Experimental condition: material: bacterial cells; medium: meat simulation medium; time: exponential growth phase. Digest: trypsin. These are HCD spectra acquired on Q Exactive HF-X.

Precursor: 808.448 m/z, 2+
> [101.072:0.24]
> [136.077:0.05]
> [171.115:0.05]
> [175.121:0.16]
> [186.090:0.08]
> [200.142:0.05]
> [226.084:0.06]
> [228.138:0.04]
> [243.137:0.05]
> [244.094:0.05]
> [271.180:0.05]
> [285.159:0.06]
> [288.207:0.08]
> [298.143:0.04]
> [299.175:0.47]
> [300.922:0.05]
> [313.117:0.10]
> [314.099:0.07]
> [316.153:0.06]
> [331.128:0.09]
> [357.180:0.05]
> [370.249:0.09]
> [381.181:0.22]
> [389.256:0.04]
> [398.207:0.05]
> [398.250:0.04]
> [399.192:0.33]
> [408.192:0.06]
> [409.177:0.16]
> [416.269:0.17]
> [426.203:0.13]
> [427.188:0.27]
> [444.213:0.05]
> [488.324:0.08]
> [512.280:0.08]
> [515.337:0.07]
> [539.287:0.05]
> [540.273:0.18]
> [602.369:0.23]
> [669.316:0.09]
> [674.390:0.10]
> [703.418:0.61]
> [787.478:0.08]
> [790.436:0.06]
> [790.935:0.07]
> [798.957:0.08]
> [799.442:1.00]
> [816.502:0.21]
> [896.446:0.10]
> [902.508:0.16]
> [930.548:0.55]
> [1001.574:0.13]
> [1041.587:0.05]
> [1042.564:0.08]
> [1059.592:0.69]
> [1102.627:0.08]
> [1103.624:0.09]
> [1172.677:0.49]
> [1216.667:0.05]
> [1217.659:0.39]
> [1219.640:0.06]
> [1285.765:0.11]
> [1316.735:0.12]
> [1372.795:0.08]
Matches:
1. QN(+0.98)SILENITSVQLR (99%)
Modified residues: deamidation on N2; Elemental formula: C68H118N20O25; Matched intensity: 66%; Cleavages seen: 12 of 13; Organism: Leuconostoc gelidum; Observed mass: 1614.881 Da; Order not shown by the fragments: Q1-N2
Fragment matches: 101.072 is a1, 175.121 is y1, 200.142 is int NI-CO, 226.084 is b2-H2O, 228.138 is int NI, 243.137 is int LE, 244.094 is b2, 271.180 is y2-NH3, 288.207 is y2, 298.143 is int N(+0.98)SI-H2O, 313.117 is b3-H2O, 314.099 is b3-NH3, 316.153 is int N(+0.98)SI, 331.128 is b3, 357.180 is int LEN, 416.269 is y3, 426.203 is b4-H2O, 427.188 is b4-NH3, 444.213 is b4, 515.337 is y4, 539.287 is b5-H2O, 540.273 is b5-NH3, 602.369 is y5, 669.316 is b6-NH3, 703.418 is y6, 799.442 is parent-H2O(2+), 816.502 is y7, 896.446 is b8-NH3, 930.548 is y8, 1041.587 is y9-H2O, 1042.564 is y9-NH3, 1059.592 is y9, 1172.677 is y10, 1285.765 is y11, 1372.795 is y12